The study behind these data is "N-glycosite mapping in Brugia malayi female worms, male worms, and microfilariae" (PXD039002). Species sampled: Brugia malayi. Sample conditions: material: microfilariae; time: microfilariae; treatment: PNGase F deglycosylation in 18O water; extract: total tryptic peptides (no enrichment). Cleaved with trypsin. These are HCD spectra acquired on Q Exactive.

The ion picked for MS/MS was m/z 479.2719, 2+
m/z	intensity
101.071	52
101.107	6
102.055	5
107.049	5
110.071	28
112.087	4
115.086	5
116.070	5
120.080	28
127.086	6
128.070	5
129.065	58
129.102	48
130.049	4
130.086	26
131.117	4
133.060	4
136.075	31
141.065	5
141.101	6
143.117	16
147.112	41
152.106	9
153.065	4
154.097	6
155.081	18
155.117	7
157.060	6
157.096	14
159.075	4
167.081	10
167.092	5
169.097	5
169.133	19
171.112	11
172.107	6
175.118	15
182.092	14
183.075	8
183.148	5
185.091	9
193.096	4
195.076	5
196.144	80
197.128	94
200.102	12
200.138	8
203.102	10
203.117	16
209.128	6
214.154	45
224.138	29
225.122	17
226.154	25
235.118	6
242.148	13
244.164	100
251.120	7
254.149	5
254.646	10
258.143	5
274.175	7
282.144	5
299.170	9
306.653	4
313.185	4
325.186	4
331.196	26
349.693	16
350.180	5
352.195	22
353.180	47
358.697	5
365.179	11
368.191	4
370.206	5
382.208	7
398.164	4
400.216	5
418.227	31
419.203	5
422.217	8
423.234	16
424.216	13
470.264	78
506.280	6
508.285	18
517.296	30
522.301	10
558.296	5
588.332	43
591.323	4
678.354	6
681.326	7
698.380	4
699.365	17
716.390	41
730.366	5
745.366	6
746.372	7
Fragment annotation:
y1 +K	147.112
y2 +P	244.164
y3 +S	331.196
y4 +S	418.227
y5 +V	517.296
y6 +A	588.332
y7 +Q	716.390
y7^2	358.697
b2 +QI	242.148
b3 +Q	370.206
y1-H2O	129.102
y1-NH3	130.086
y2-H2O	226.154
y3-H2O	313.185
y4-H2O	400.216
y7-H2O	698.380
y7-NH3	699.365
y7-H2O^2	349.693
b2-H2O	224.138
b2-NH3	225.122
b3-H2O	352.195
b3-NH3	353.180
b4-H2O	423.234
b4-NH3	424.216
b5-H2O	522.301
a1	101.071
a2	214.154
p-H2O^2	470.264
int AV-CO	143.117
int SP-CO	157.096
int SP-H2O	167.081
int AV	171.112
int QA-CO	172.107
int SP	185.091
int QA	200.102
int AVS	258.143
int QAV	299.170
Imm-K	101.107
Proposed sequence: QIQAVSSPK, probability 99%
Elemental formula: C41H72N12O14
Calculated monoisotopic mass: 956.5291 Da
Error: +0.2 ppm
Bonds covered: 7 of 8
From protein: Bm12899, isoform a (Bm12899, A0A1I9G5Y9)
Protein positions: 28-36
Order taken from the database: Q1-I2